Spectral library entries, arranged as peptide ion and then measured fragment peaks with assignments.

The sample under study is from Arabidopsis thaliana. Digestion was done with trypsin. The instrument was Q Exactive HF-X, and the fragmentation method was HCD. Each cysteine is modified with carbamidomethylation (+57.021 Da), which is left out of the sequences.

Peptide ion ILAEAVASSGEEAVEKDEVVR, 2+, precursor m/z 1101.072
120.081=32,
129.102=64,
136.076=52,
175.119=62 y1,
185.128=24 internal LA,
199.180=45 a2,
201.087=48 internal AE,
216.097=20,
227.175=78 b2,
272.124=74 internal AEA,
298.212=47 b3,
314.170=37 internal LAE,
315.168=20,
342.129=24,
371.192=34 internal AEAV,
374.148=21,
385.207=100 internal LAEA,
427.255=38 b4,
470.296=29 a5,
484.277=71,
498.290=63 b5,
502.298=59 y4,
555.314=32,
569.335=20,
597.362=35 b6,
617.326=28 y5,
745.420=38 y6,
759.391=24,
802.891=22 y15^2+,
874.464=42 y7,
887.945=23 y17^2+,
973.533=24 y8,
987.982=23 y19^2+,
1044.563=39 y9,
1173.609=27 y10,
1359.672=47 y12,
1446.706=49 y13,
1533.739=68 y14,
1604.775=81 y15,
1703.842=21 y16
Chance of being right: 99%

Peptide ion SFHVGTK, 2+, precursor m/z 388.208
102.055=8,
110.071=100 H immonium,
112.087=8,
115.087=14,
116.071=5,
120.081=29 F immonium,
129.066=6,
129.102=57 y1-H2O,
130.086=23 y1-NH3,
136.076=39,
147.113=25 y1,
156.077=27,
158.092=8,
162.091=6,
173.128=42,
175.119=65,
201.123=5,
207.112=74 a2,
209.140=18 internal HV-CO,
232.141=7,
237.134=21 internal HV,
243.109=6,
248.161=5 y2,
271.158=29 y5^2+,
272.135=8,
275.125=8,
285.009=8,
285.134=6 internal FH,
305.181=23 y3,
344.692=6 y6^2+,
354.153=12 b3-H2O,
355.069=15,
371.201=9,
372.166=19 b3,
404.250=22 y4,
414.172=7,
523.298=5 y5-H2O,
541.310=26 y5,
548.283=5,
577.240=7
Chance of being right: 99%